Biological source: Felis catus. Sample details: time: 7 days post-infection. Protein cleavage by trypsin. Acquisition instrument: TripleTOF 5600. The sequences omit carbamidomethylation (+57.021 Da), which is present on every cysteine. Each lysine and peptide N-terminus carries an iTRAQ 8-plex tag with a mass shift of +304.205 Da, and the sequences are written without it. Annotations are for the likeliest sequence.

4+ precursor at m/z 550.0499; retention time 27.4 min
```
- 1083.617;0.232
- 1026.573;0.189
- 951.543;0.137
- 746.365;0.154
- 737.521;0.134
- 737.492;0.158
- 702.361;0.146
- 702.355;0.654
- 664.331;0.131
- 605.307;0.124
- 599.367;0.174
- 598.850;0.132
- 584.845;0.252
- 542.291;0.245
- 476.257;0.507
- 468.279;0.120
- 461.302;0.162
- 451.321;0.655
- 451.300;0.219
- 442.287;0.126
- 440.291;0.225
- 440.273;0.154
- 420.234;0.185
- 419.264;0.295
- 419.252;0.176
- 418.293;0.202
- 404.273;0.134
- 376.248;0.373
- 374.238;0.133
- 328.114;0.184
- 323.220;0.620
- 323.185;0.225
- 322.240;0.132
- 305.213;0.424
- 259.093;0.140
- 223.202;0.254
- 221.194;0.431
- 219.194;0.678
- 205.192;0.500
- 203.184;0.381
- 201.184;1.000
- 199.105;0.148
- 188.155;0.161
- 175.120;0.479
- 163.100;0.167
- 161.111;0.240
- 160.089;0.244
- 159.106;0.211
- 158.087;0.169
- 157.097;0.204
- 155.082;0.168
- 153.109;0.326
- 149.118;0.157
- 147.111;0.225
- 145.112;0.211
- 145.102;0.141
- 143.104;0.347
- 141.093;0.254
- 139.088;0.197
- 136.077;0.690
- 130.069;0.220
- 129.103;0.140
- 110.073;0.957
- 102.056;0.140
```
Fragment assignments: 175.120 = y1 +R | 476.257 = y4 +GPF | 605.307 = y5 +E | 702.355 = y6 +P | 737.521 = b1 +K | 1026.573 = b3 +EC | 1083.617 = b4 +G | 598.850 = b5(2+) +I | 102.056 = imm(E) | 305.213 = whole tag
Call: KECGILADPEGPFR
Confidence: highly likely
Formula: C83[13C]14H157N25[15N]2O28S | Theoretical neutral mass: 2196.1822 Da | Error: -5.3 ppm | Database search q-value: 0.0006 | Organism: Felis catus | Precursor neutral mass: 2196.170 Da